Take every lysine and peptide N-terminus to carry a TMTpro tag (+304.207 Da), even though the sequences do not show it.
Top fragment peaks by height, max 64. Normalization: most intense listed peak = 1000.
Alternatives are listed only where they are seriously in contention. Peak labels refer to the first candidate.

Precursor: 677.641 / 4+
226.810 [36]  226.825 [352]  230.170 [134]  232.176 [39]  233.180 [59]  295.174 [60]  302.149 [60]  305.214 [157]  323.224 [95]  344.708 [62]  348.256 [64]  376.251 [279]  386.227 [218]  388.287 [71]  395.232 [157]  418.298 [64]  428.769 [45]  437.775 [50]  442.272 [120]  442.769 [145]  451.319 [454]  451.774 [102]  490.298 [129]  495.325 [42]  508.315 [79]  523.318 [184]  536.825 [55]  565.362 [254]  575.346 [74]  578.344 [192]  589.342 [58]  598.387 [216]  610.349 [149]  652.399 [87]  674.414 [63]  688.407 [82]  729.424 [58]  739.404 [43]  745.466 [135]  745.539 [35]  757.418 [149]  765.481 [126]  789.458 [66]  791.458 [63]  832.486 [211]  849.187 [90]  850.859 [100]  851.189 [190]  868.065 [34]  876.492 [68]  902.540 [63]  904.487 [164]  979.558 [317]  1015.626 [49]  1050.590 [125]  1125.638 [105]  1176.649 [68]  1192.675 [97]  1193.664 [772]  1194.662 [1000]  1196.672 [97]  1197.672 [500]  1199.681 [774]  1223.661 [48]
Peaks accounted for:
m/z 451.319: y_1 +K
m/z 565.362: y_2 +N
m/z 490.298: y_6(2+)
m/z 442.272: b_1 +H
m/z 589.342: b_2 +F
m/z 295.174: b_2(2+)
m/z 688.407: b_3 +V
m/z 344.708: b_3(2+)
m/z 789.458: b_4 +T
m/z 395.232: b_4(2+)
m/z 902.540: b_5 +I
m/z 451.774: b_5(2+)
m/z 1015.626: b_6 +L
m/z 508.315: b_6(2+)
m/z 536.825: b_7(2+) +G
m/z 386.227: b_4-18(2+)
m/z 442.769: b_5-18(2+)
m/z 578.344: b_8-18(2+)
m/z 302.149: internal PGF
m/z 305.214: cleaved tag
Proposed sequence: HFVTILGTIQGEQPGFINK - near certain, 99%
Modified residues: only the fixed ones; Theoretical neutral mass: 2706.5354 Da; Intensity explained: 26%; Backbone bonds with an ion: 10 of 18; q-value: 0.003; Residues the ladder does not order: T8-Q13, P14-I17

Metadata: The proteins had been digested by trypsin. For these measurements the instrument was Orbitrap Fusion Lumos.